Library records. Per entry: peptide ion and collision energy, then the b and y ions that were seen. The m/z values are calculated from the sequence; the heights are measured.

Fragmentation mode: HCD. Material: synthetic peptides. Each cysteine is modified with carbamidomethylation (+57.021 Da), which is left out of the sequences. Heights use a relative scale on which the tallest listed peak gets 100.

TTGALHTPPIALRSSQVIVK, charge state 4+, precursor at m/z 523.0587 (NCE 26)
147.1128 6 y1
203.1026 19 b2
246.1812 3 y2
341.6796 3 b7++
469.9609 19 y13+++
549.3298 5 y15+++
550.8430 4 y10++
581.3042 2 b6
587.0245 2 y16+++
610.7035 2 y17+++
629.7107 100 y18+++
655.9114 10 y12++
663.3932 37 y19+++
682.3519 3 b7
704.4377 39 y13++
754.9616 13 y14++
823.4910 3 y15++
876.4574 1 b9

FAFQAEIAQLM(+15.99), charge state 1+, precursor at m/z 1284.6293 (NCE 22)
279.1373 4 y2
407.1959 6 y3
478.2330 12 y4
494.2398 3 b4
565.2769 8 b5
591.3171 20 y5
694.3195 26 b6
720.3597 10 y6
791.3968 8 y7
807.4036 73 b7
878.4407 63 b8
919.4553 5 y8
1006.4993 84 b9
1066.5238 8 y9
1119.5834 100 b10

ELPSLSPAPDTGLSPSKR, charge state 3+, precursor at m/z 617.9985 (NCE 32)
175.1190 9 y1
243.1339 14 b2
244.1530 4 y4++
287.6690 9 y5++
340.1867 2 b3
372.7218 5 y7++
390.2459 2 y3
423.2456 18 y8++
427.2187 2 b4
480.7591 3 y9++
487.2987 29 y4
529.2855 100 y10++
564.8040 20 y11++
574.3307 33 y5
613.3304 94 y12++
656.8464 71 y13++
687.4148 7 y6
713.3884 18 y14++
744.4363 20 y7
756.9045 26 y15++
805.4308 37 y16++
845.4839 20 y8
960.5109 9 y9
1057.5636 45 y10
1128.6007 8 y11
1225.6536 27 y12
1312.6855 5 y13

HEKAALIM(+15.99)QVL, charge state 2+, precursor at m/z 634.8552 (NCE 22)
132.1019 1 y1
231.1703 3 y2
267.1088 4 b2
359.2289 4 y3
455.7444 2 b8++
466.2408 1 b4
506.2643 8 y4
519.7737 37 b9++
569.3079 100 b10++
619.3484 3 y5
650.3621 5 b6
763.4461 10 b7
910.4815 5 b8
1002.6016 2 y9
1038.5400 2 b9
1131.6442 2 y10

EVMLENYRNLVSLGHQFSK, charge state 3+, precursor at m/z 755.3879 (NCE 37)
147.1128 25 y1
229.1183 100 b2
234.1448 22 y2
352.1797 6 y6++
360.1588 19 b3
381.2133 36 y3
509.2718 33 y4
518.2501 7 b8++
646.3307 24 y5
703.3522 46 y6
816.4363 11 y7
831.9391 17 y14++
896.4604 27 y15++
903.4683 70 y8
953.0025 26 y16++
1002.5367 20 y9
1018.5228 32 y17++
1149.5358 9 b9
1229.6637 7 y11

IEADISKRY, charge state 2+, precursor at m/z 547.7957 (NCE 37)
182.0812 21 y1
243.1339 41 b2
333.7003 6 y5++
338.1823 6 y2
391.2138 4 y6++
426.7323 11 y7++
429.1980 4 b4
466.2773 9 y3
491.2536 7 y8++
553.3093 45 y4
666.3933 61 y5
781.4203 34 y6
852.4574 100 y7
981.5000 54 y8